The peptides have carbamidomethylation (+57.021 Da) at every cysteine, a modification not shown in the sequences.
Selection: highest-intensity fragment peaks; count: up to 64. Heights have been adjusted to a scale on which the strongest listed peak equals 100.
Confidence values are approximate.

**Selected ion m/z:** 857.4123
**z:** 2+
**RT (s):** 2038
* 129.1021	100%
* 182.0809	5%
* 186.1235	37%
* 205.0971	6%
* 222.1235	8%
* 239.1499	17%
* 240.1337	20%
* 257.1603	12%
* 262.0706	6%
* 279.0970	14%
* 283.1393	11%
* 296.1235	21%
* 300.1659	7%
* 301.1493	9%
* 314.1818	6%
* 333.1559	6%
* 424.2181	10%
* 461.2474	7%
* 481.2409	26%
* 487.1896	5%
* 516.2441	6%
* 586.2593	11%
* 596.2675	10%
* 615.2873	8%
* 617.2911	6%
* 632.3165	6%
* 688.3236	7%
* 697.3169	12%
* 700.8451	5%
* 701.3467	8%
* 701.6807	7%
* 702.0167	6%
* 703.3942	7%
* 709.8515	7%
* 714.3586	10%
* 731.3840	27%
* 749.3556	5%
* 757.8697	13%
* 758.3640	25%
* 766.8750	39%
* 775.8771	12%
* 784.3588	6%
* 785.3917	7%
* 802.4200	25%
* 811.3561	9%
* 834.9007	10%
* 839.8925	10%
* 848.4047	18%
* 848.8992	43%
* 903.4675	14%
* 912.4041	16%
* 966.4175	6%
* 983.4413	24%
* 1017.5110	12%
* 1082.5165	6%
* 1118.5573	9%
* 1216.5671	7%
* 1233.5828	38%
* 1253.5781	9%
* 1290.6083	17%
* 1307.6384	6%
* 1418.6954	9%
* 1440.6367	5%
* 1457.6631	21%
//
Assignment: KQGFGNVATNTDGKNY
Confidence: 0.99
Modifications: none
Calculated mass: 1712.8118 Da
Explained intensity: 76%
Species: Homo sapiens
Order not fixed by the main ion series: K1-Q2, G5-N6
Peak labels: 182.0809 is y1, 186.1235 is GK internal, 205.0971 is GF internal, 239.1499 is b2-H2O, 240.1337 is b2-NH3, 257.1603 is b2, 279.0970 is y2-NH3, 296.1235 is y2, 300.1659 is GKN internal, 301.1493 is DGK internal, 314.1818 is b3, 333.1559 is QGF internal, 424.2181 is y3, 461.2474 is b4, 481.2409 is y4, 596.2675 is y5, 615.2873 is b6-NH3, 617.2911 is b12^2, 632.3165 is b6, 697.3169 is y6, 700.8451 is b14-H2O^2, 701.3467 is b14-NH3^2, 709.8515 is b14^2, 714.3586 is b7-NH3, 731.3840 is b7, 757.8697 is b15-H2O^2, 758.3640 is b15-NH3^2, 766.8750 is b15^2, 784.3588 is y15-H2O^2, 785.3917 is b8-NH3, 802.4200 is b8, 811.3561 is y7, 848.4047 is precursor-H2O^2, 848.8992 is precursor-NH3^2, 903.4675 is b9, 912.4041 is y8, 966.4175 is y9-NH3, 983.4413 is y9, 1017.5110 is b10, 1082.5165 is y10, 1118.5573 is b11, 1216.5671 is b12-NH3, 1233.5828 is b12, 1253.5781 is y12, 1290.6083 is b13, 1418.6954 is b14, 1440.6367 is y14-NH3, 1457.6631 is y14

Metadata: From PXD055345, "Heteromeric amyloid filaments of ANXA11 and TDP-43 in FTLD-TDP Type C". Sample: Homo sapiens. Recorded for this sample: material: prefrontal cortex, sarkosyl-insoluble filament extract; clinical group: FTLD-TDP type C; extract: sarkosyl-insoluble, chymotrypsin digest; fraction: 3. Enzyme: chymotrypsin. Mass spectrometer: Q Exactive Plus. Fragmentation method: HCD.